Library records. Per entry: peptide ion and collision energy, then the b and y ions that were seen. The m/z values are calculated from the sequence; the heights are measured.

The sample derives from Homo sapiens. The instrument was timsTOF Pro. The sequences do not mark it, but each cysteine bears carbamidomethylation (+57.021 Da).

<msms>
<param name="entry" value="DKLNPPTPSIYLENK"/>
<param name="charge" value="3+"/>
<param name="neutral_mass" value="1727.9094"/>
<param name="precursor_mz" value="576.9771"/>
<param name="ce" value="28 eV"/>
<mz_array>471.256 482.261 503.282 568.309 666.346 734.888 766.409 779.430 866.462 950.494 963.515</mz_array>
<intensity_array>24 68 100 76 39 95 46 67 92 42 84</intensity_array>
<ann>"b4" "y8++" "y4" "b5" "y5" "b13++" "b7" "y6" "y7" "b9" "y8"</ann>
</msms>

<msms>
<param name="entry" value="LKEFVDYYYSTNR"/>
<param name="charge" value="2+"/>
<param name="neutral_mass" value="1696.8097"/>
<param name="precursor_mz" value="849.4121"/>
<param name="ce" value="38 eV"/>
<mz_array>242.186 371.229 390.210 477.242 518.297 617.366 640.305 732.393 803.368 895.456 966.432 1058.519 1081.458 1180.527 1327.595 1456.638</mz_array>
<intensity_array>100 38 17 65 56 53 52 75 37 33 31 33 48 30 35 7</intensity_array>
<ann>"b2" "b3" "y3" "y4" "b4" "b5" "y5" "b6" "y6" "b7" "y7" "b8" "y8" "y9" "y10" "y11"</ann>
</msms>

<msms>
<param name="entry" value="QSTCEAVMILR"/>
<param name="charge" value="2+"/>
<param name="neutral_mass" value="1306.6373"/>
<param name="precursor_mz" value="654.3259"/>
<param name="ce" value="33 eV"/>
<mz_array>288.203 317.146 401.287 477.176 532.328 606.219 631.396 677.256 702.433 831.476 991.506 1092.554 1179.586</mz_array>
<intensity_array>32 24 25 12 100 16 36 19 45 48 13 14 14</intensity_array>
<ann>"y2" "b3" "y3" "b4" "y4" "b5" "y5" "b6" "y6" "y7" "y8" "y9" "y10"</ann>
</msms>

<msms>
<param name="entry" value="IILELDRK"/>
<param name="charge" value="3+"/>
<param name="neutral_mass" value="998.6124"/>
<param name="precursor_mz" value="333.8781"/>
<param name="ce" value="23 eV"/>
<mz_array>303.214 418.241 443.771 531.325 660.367 773.452</mz_array>
<intensity_array>67 100 10 69 55 84</intensity_array>
<ann>"y2" "y3" "y7++" "y4" "y5" "y6"</ann>
</msms>

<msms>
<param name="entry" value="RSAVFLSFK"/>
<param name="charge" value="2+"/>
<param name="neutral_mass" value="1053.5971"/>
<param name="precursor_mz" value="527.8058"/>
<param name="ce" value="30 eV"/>
<mz_array>381.213 414.246 494.297 561.314 674.398 761.430 898.503</mz_array>
<intensity_array>87 52 86 46 100 27 49</intensity_array>
<ann>"y3" "b4" "y4" "b5" "b6" "b7" "y8"</ann>
</msms>

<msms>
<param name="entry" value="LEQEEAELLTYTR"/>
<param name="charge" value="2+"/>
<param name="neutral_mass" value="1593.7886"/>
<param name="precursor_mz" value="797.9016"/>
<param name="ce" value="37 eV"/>
<mz_array>276.167 371.193 439.230 500.235 540.278 629.278 653.362 700.315 766.446 829.357 895.488 942.441 966.525 1055.526 1095.568 1224.611</mz_array>
<intensity_array>68 36 49 54 100 41 60 36 5 63 33 11 45 21 35 35</intensity_array>
<ann>"y2" "b3" "y3" "b4" "y4" "b5" "y5" "b6" "y6" "b7" "y7" "b8" "y8" "b9" "y9" "y10"</ann>
</msms>

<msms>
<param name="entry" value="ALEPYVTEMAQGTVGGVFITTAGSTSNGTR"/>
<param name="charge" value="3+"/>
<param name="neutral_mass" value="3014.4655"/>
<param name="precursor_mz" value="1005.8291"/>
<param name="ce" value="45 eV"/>
<mz_array>314.171 333.188 390.186 534.263 635.311 673.356 722.343 774.403 779.364 812.918 850.401 903.446 951.449 955.982 1034.486 1052.497 1165.581 1312.649 1411.718 1604.762 1624.829</mz_array>
<intensity_array>20 53 100 26 60 61 59 28 50 23 71 62 45 59 74 77 39 20 17 63 8</intensity_array>
<ann>"b3" "y3" "y8++" "y5" "y6" "b6" "y7" "b7" "y8" "y17++" "y9" "b8" "y10" "y20++" "b9" "y11" "y12" "y13" "y14" "b16" "y17"</ann>
</msms>

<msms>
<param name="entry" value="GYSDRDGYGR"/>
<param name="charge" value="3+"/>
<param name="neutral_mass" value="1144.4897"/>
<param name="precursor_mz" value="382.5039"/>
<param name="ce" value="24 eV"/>
<mz_array>232.140 362.180 419.694 452.225 463.210 567.252 694.279 751.301</mz_array>
<intensity_array>40 33 61 100 53 40 11 86</intensity_array>
<ann>"y2" "y6++" "y7++" "y4" "y8++" "y5" "b6" "b7"</ann>
</msms>

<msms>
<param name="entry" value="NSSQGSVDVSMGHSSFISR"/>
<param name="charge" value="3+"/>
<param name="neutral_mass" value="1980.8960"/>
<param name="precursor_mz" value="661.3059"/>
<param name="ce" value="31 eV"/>
<mz_array>202.082 375.235 417.217 511.248 522.303 554.764 604.298 609.336 661.812 696.367 711.346 754.862 783.372 833.426 847.402 890.448 890.918 934.434 1021.488 1108.520 1207.589</mz_array>
<intensity_array>57 49 47 63 42 100 53 72 57 25 60 35 48 20 39 30 51 49 40 76 24</intensity_array>
<ann>"b2" "y3" "y7++" "y9++" "y4" "y10++" "y11++" "y5" "y12++" "y6" "y13++" "y14++" "y15++" "y7" "y16++" "y8" "y17++" "y18++" "y9" "y10" "y11"</ann>
</msms>